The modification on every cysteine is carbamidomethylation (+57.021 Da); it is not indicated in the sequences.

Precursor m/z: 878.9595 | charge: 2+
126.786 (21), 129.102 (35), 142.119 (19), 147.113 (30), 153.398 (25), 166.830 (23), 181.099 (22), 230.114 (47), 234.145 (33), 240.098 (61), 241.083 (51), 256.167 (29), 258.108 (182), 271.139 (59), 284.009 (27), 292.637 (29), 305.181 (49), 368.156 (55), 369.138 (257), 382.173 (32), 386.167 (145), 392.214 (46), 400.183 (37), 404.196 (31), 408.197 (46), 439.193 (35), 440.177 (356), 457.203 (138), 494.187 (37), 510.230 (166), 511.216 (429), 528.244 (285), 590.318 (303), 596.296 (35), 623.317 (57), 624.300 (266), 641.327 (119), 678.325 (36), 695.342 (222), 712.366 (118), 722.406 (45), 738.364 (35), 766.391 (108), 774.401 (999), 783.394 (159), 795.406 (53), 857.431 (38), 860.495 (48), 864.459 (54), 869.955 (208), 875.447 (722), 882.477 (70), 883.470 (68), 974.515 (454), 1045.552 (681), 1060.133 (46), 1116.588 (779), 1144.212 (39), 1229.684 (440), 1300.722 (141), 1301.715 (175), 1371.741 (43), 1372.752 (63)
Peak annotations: 147.113 y1, 234.145 y2, 305.181 y3, 392.214 y4, 590.318 y6, 774.401 y8, 875.447 y9, 974.515 y10, 1045.552 y11, 1116.588 y12, 1229.684 y13, 1300.722 y14, 1371.741 y15, 258.108 b2, 386.167 b3, 457.203 b4, 528.244 b5, 641.327 b6, 712.366 b7, 783.394 b8, 882.477 b9, 129.102 y1-H2O, 857.431 y9-H2O, 240.098 b2-H2O, 241.083 b2-NH3, 368.156 b3-H2O, 369.138 b3-NH3, 439.193 b4-H2O, 440.177 b4-NH3, 510.230 b5-H2O, 511.216 b5-NH3, 623.317 b6-H2O, 624.300 b6-NH3, 695.342 b7-NH3, 864.459 b9-H2O, 230.114 a2, 869.955 p-H2O^2, 256.167 int. AAL, 271.139 int. QAA, 400.183 int. EQAA, 1301.715 y14 iso1, 1372.752 y15 iso1
Putative peptide: QEQAALAAVTPSPTSASK
Assignment confidence: very strong, 99%
Calculated monoisotopic mass: 1755.9003 Da
Source protein: Cytoplasmic polyadenylation element-binding protein 1 (CPEB1, Q9BZB8)
Protein positions: 235-252
Species: Homo sapiens
Observed mass: 1755.904 Da

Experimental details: In terms of species, the sample is from Homo sapiens. Acquired with HCD fragmentation.